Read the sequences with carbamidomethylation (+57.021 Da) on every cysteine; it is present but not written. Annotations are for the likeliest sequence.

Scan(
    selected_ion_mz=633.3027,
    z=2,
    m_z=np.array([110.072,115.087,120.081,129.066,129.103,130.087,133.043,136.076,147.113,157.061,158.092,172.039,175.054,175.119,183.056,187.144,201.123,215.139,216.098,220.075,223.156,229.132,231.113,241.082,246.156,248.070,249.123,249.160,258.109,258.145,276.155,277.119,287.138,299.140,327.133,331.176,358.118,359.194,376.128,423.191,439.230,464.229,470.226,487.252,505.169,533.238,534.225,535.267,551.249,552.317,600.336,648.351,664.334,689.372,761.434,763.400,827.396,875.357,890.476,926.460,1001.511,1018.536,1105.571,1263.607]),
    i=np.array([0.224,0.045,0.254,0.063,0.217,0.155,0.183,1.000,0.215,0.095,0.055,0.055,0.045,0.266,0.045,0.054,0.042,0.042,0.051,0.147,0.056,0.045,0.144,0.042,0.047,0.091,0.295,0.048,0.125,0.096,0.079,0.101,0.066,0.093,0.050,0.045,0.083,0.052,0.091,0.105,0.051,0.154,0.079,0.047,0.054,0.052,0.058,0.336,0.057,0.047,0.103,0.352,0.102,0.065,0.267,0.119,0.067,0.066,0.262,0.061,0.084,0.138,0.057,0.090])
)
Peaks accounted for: 175.119 y1; 246.156 y2; 464.229 y4; 535.267 y5; 648.351 y6; 761.434 y7; 890.476 y8; 1018.536 y9; 1105.571 y10; 248.070 b2; 376.128 b3; 505.169 b4; 158.092 y1-NH3; 229.132 y2-NH3; 1001.511 y9-NH3; 358.118 b3-H2O; 133.043 a1; 220.075 a2
Peptide candidates:
1. CSQELLASMAR (secure, 99%)
Chemical formula: C50H88N16O18S2 | Calculated mass: 1264.5904 Da | Share of listed intensity explained: 35% | Order taken from the database: S8-M9

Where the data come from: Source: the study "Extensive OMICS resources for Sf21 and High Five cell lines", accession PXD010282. The study's record names Spodoptera frugiperda and Trichoplusia ni. Experimental condition: strain: Sf21; material: cells; extract: tryptic peptides, high pH reversed-phase prefractionated; method: MaxQuant Andromeda peak list, HCD FTMS. Digested with trypsin. These are deconvoluted peaks, so an ion of higher charge, the precursor included, can appear at its 1+ m/z.